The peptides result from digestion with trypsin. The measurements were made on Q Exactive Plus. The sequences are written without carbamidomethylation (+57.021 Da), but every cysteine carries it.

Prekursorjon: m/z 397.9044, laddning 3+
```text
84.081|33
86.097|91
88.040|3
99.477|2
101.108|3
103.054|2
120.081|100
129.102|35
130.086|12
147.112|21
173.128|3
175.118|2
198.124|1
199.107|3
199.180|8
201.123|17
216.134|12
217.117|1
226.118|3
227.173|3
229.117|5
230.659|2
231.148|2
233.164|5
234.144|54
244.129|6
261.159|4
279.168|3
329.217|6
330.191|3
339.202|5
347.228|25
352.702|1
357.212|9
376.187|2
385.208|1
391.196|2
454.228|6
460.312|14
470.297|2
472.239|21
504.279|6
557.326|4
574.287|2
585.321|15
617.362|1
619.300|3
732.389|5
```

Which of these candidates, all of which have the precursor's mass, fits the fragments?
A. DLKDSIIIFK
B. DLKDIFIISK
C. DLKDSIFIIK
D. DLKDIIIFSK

Chosen: B (DLKDIFIISK). The counts of b and y ions that match are 4 for A, 10 for B, 4 for C and 6 for D.

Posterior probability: 0.99
Peaks accounted for:
mz,ion
84.081,imm K-NH3
86.097,imm L/I
88.040,a1
101.108,imm K
120.081,imm F
129.102,y1-H2O
130.086,y1-NH3
147.112,y1
199.180,int II-CO
201.123,a2
216.134,y2-H2O
217.117,y2-NH3
227.173,int II
229.117,b2
230.659,y4²⁺
233.164,int IF-CO
234.144,y2
244.129,int KD
261.159,int IF
279.168,y7³⁺
329.217,a3
339.202,b3-H2O
347.228,y3
357.212,b3
376.187,int DIF
454.228,b4-H2O
460.312,y4
470.297,int LKDI
472.239,b4
504.279,int KDIF
557.326,a5
585.321,b5
732.389,b6